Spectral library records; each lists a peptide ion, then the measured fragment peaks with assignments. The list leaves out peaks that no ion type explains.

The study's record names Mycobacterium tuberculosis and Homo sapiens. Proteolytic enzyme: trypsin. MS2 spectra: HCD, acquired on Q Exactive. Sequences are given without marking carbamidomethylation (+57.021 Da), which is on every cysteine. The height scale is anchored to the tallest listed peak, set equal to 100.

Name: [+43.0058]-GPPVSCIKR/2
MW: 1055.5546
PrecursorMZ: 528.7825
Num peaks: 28
158.091 1 y1-NH3
169.133 7 int(PV-CO)
175.118 16 y1
195.112 1 int(PP)
197.128 3 int(PV)
198.086 10 b2
248.069 1 int(SC)
284.160 2 int(PVS)
286.185 1 y2-NH3
294.180 2 int(PPV)
295.139 1 b3
303.213 2 y2
332.185 1 y5^2
416.297 2 y3
430.243 18 y7^2
444.188 2 int(PVSC)
478.769 31 y8^2
520.270 3 precursor-NH3^2
557.269 1 int(PVSCI)
576.326 6 y4
646.328 2 y5-NH3
663.357 31 y5
685.365 1 int(PVSCIK)
745.404 1 y6-NH3
762.425 19 y6
841.463 2 y7-H2O
842.451 6 y7-NH3
859.478 100 y7
ID confidence: probable, 85%

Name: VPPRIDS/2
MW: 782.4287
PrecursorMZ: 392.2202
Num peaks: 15
106.050 2 y1
112.087 3 immonium R-NH3
169.133 20 a2
197.128 6 b2
217.133 4 b4-NH3^2
342.686 24 y6^2
473.236 3 y4-NH3
482.269 19 int(PRID)
490.261 3 y4
569.307 4 y5-H2O
570.290 5 y5-NH3
579.321 5 int(PPRID)
587.312 100 y5
667.340 2 y6-NH3
684.366 19 y6
ID confidence: probable, 90%